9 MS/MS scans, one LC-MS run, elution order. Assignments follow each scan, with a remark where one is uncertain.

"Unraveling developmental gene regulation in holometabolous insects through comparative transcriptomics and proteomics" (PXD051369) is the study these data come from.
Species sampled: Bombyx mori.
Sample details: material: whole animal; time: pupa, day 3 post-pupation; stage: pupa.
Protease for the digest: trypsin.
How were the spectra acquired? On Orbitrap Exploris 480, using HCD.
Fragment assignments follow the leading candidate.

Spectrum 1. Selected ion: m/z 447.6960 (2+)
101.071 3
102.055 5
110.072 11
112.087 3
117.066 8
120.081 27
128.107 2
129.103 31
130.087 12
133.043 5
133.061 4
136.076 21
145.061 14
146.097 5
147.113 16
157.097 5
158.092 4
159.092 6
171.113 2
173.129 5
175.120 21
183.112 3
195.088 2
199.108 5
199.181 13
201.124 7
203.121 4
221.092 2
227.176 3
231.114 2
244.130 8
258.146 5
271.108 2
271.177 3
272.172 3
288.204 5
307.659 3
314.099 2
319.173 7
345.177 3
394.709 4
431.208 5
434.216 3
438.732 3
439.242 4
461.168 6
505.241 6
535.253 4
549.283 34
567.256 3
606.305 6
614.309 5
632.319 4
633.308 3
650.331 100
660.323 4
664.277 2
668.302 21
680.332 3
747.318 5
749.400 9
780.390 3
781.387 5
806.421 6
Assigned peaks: -
Proposed peptide: no reliable match

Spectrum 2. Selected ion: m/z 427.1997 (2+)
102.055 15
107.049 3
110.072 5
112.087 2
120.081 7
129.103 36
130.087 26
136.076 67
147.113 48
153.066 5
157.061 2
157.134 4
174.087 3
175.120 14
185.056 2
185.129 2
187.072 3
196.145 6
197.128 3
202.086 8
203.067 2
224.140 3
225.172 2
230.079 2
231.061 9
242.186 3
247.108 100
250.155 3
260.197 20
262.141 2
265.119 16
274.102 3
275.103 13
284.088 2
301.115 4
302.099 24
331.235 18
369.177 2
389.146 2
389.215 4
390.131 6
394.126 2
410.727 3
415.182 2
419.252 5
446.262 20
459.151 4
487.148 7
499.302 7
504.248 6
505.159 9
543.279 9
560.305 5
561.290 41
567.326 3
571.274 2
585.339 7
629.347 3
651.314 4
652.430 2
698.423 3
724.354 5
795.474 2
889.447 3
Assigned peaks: 175.120 -> y1+, 202.086 -> b2+, 120.081 -> F immonium, 504.248 -> y4+, 389.215 -> y3+, 651.314 -> y5+, 174.087 -> a2+, 185.056 -> b2-NH3+, 112.087 -> R-NH3 immonium
Proposed peptide: NSFDVDR isolated at M+1 (prob. 60%); or something unlisted (prob. 40%)

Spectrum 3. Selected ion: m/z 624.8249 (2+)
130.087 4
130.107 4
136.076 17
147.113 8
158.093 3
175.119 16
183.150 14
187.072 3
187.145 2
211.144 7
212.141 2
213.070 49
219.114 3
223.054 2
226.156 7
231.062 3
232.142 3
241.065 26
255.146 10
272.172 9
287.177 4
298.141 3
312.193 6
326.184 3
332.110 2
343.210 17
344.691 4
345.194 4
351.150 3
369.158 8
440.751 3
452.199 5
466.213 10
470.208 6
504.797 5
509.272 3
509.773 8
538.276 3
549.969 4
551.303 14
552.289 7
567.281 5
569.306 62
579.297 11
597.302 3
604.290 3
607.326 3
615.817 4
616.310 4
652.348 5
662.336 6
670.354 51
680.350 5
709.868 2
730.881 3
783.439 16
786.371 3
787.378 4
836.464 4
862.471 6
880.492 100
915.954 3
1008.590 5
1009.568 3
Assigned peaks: 880.492 -> y8+, 569.306 -> y5+, 670.354 -> y6+, 213.070 -> a2+, 241.065 -> b2+, 343.210 -> y3+, 175.119 -> y1+, 783.439 -> y7+, 551.303 -> a5+, 183.150 -> int PI-CO, 579.297 -> b5+, 466.213 -> b4+, 255.146 -> y2-NH3+, 272.172 -> y2+, 369.158 -> b3+, 226.156 -> int PK, 211.144 -> int PI, 662.336 -> b6-H2O+, 312.193 -> int PIT, 652.348 -> y6-H2O+, 680.350 -> b6+, 1008.590 -> y9+, 504.797 -> y9++, 616.310 -> parent-NH3++, 615.817 -> parent-H2O++, 440.751 -> y8++, 351.150 -> b3-H2O+, 298.141 -> int PEA, 326.184 -> y3-NH3+, 158.093 -> y1-NH3+, 223.054 -> b2-H2O+
Proposed peptide: C(pyrocam)PKPITPEAPR (prob. 75%); or something unlisted (prob. 25%)

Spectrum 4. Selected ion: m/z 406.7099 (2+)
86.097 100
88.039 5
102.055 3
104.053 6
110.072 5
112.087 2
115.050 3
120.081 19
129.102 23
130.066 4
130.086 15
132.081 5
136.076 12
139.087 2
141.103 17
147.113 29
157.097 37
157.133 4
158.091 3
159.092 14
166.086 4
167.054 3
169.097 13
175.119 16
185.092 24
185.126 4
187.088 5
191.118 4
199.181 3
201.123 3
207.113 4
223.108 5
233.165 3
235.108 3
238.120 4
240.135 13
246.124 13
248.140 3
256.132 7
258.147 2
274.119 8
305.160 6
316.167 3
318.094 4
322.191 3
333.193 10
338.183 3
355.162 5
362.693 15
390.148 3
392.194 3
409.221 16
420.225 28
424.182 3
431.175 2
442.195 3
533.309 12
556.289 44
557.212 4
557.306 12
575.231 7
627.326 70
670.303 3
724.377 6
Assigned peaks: 627.326 -> y5+, 556.289 -> y4+, 157.097 -> a2+, 185.092 -> b2+, 120.081 -> F immonium, 409.221 -> y3+, 175.119 -> y1+, 362.693 -> y6++, 256.132 -> b3+, 724.377 -> y6+, 305.160 -> y2-NH3+, 238.120 -> b3-H2O+, 158.091 -> y1-NH3+, 322.191 -> y2+, 316.167 -> int PAF, 392.194 -> y3-NH3+, 112.087 -> R-NH3 immonium
Proposed peptide: SPAFSFR isolated at M+1 (prob. 99%)

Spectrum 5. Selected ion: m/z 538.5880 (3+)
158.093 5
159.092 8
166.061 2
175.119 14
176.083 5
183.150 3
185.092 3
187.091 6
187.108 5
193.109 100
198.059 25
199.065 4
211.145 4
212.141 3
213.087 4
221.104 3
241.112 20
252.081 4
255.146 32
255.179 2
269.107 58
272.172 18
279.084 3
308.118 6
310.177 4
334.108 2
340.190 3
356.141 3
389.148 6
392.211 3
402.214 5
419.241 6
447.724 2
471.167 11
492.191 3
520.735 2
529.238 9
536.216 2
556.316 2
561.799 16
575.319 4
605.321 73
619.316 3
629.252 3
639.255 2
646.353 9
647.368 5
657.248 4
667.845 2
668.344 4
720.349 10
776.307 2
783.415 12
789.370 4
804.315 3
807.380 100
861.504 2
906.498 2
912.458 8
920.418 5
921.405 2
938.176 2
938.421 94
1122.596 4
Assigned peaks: 561.799 -> y10++, 175.119 -> y1+, 783.415 -> y7+, 646.353 -> y6+, 912.458 -> y8+, 158.093 -> y1-NH3+, 575.319 -> y5+, 1122.596 -> y10+, 668.344 -> y12++ isotope, 279.084 -> b2+, 619.316 -> y11++, 392.211 -> y7++, 447.724 -> y8-H2O++, 667.845 -> y12++
Proposed peptide: MM(ox)PDPLEHATGLER isolated at M+1 (prob. 50%); or M(ox)MPDPLEHATGLER isolated at M+1 (prob. 40%)
These differ only in where the modification sits.

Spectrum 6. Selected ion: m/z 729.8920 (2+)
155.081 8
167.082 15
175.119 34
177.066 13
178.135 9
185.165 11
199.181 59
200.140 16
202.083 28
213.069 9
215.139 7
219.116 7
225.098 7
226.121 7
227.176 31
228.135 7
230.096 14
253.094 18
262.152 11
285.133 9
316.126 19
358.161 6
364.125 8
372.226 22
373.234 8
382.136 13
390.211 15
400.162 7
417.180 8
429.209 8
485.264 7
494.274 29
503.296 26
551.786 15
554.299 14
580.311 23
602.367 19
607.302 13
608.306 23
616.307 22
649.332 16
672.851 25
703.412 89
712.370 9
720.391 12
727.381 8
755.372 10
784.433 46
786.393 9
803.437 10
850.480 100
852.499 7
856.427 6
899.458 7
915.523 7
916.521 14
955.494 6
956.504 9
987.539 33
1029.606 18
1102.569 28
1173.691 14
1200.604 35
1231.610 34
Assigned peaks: 850.480 -> y7+, 703.412 -> y6+, 199.181 -> a2+, 175.119 -> y1+, 1231.610 -> y10+, 987.539 -> y8+, 227.176 -> b2+, 494.274 -> y8++, 1102.569 -> y9+, 503.296 -> y4+, 672.851 -> y11++, 608.306 -> b5+, 580.311 -> a5+, 616.307 -> y10++, 602.367 -> y5+, 253.094 -> int DH, 551.786 -> y9++, 390.211 -> y3+, 607.302 -> y10-H2O++, 382.136 -> int EDH, 720.391 -> parent-H2O++, 262.152 -> y2+, 755.372 -> b6+, 285.133 -> int HF, 956.504 -> b8+ isotope, 727.381 -> a6+, 364.125 -> int EDH-H2O, 485.264 -> y8-H2O++, 225.098 -> int DH-CO, 400.162 -> int DHF, 856.427 -> b7+, 955.494 -> b8+, 358.161 -> int LED
Proposed peptide: LLEDHFTVLQSR isolated at M+1 (prob. 99%)

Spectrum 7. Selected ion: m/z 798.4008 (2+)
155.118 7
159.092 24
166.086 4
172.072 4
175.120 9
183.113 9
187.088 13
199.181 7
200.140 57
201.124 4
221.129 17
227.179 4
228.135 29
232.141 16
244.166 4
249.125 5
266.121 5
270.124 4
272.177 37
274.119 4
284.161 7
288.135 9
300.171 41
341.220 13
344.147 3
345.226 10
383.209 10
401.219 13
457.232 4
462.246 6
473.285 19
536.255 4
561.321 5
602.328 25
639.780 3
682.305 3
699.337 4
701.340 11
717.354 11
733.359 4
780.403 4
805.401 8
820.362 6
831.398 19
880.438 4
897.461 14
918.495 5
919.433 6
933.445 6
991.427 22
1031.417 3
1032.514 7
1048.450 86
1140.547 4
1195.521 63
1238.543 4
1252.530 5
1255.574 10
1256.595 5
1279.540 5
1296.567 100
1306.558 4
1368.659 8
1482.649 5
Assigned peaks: 200.140 -> a2+, 228.135 -> b2+, 897.461 -> y8+, 341.220 -> b3+, 701.340 -> y6+, 1255.574 -> y11+, 1368.659 -> y12+, 1032.514 -> b9+, 880.438 -> y8-NH3+, 1140.547 -> y10+, 699.337 -> b6+, 1238.543 -> y11-NH3+, 166.086 -> y1+, 682.305 -> b6-NH3+
Proposed peptide: NLLDNEPVHQVGNF (prob. 90%)

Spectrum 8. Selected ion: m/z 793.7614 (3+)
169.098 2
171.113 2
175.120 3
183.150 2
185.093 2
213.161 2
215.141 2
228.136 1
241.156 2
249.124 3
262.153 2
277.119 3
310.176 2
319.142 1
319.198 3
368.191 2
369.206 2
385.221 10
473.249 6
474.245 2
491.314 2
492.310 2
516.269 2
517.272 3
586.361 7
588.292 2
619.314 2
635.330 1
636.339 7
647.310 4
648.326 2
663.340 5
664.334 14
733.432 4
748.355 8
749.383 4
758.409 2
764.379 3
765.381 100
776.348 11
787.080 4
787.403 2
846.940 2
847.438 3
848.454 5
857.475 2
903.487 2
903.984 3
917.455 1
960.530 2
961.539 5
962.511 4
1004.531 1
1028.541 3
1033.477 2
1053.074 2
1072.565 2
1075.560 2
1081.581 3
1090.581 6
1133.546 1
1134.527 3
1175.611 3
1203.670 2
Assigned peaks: 636.339 -> b12-NH3++, 586.361 -> y6+, 1090.581 -> y10+, 848.454 -> y8+, 961.539 -> y9+, 733.432 -> y7+, 319.198 -> y3+, 1028.541 -> b10+, 1175.611 -> b11+, 1203.670 -> y11+, 857.475 -> b8+, 758.409 -> b7+, 1072.565 -> y10-H2O+
Proposed peptide: LKDTTQAVGNFIELDFPAVTAK isolated at M+1 (prob. 90%)

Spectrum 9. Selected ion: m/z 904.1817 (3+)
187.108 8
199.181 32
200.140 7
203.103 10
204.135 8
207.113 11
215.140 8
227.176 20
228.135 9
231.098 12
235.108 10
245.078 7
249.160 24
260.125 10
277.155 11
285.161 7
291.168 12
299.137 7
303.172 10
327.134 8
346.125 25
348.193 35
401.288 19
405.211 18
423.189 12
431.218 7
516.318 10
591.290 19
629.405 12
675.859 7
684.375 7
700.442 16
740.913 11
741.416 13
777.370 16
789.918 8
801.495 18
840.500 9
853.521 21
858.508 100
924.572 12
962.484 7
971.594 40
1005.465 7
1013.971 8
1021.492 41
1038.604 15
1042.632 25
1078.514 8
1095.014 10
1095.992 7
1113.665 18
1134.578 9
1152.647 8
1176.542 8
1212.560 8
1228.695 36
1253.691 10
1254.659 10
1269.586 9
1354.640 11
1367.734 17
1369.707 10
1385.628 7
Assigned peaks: 858.508 -> y8+, 971.594 -> y9+, 1228.695 -> y12+, 199.181 -> a2+, 1042.632 -> y10+, 853.521 -> b7+, 227.176 -> b2+, 401.288 -> y3+, 1113.665 -> y11+, 801.495 -> y7+, 1367.734 -> b13+, 700.442 -> y6+, 1038.604 -> b9+, 741.416 -> b14++ isotope, 629.405 -> y5+, 740.913 -> b14++, 1253.691 -> b12+, 516.318 -> y4+, 228.135 -> int NI, 840.500 -> y8-H2O+, 1152.647 -> b11+, 789.918 -> b15-NH3++, 200.140 -> int NI-CO, 675.859 -> b13-NH3++, 684.375 -> b13++
Proposed peptide: IIIDRLEANGGTNIDAALGTAIDLIR isolated at M+2 (prob. 90%)